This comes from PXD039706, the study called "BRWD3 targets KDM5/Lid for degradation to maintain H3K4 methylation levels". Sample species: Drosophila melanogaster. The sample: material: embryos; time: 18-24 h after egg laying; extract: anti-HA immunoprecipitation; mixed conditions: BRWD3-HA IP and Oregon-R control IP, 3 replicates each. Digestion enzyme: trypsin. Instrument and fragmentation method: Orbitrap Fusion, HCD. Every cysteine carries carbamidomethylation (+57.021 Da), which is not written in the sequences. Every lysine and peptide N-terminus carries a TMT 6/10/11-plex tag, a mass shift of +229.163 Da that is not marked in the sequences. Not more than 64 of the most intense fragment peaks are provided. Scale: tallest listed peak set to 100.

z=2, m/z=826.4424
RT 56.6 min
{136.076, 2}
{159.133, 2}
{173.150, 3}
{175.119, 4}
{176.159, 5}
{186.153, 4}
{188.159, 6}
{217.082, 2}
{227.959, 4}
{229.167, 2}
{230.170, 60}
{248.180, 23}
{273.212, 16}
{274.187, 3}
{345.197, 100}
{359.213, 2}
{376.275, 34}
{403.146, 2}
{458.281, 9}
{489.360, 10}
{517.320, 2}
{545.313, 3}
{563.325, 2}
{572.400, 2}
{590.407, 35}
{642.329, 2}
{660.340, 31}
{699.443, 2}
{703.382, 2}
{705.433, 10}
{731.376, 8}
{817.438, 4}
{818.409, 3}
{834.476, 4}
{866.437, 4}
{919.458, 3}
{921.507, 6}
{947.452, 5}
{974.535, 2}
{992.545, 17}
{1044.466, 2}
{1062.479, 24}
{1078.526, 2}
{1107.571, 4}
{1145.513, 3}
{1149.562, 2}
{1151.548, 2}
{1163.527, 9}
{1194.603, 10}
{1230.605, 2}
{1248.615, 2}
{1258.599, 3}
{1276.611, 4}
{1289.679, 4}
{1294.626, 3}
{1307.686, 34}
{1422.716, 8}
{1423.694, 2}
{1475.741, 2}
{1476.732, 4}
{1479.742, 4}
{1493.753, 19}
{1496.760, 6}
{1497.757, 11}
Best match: N(+0.98)LSDASEDTLK [99%]
PTMs: deamidation on N1; Molecular formula: C64[13C]8H120N14[15N]2O27; Backbone bonds with an ion: 10 of 10; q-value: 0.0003; Measured neutral mass: 1650.870 Da; Order taken from the database: none
Interpreted peaks: 217.082 [SE internal] | 230.170 [cleaved tag] | 345.197 [b1] | 376.275 [y1] | 403.146 [DASE internal] | 458.281 [b2] | 489.360 [y2] | 517.320 [a3] | 545.313 [b3] | 572.400 [y3-H2O] | 590.407 [y3] | 642.329 [b4-H2O] | 660.340 [b4] | 703.382 [a5] | 705.433 [y4] | 731.376 [b5] | 817.438 [p-H2O^2] | 818.409 [b6] | 834.476 [y5] | 919.458 [a7] | 921.507 [y6] | 947.452 [b7] | 974.535 [y7-H2O] | 992.545 [y7] | 1044.466 [b8-H2O] | 1062.479 [b8] | 1107.571 [y8] | 1145.513 [b9-H2O] | 1163.527 [b9] | 1194.603 [y9] | 1248.615 [a10] | 1258.599 [b10-H2O] | 1276.611 [b10] | 1289.679 [y10-H2O] | 1307.686 [y10]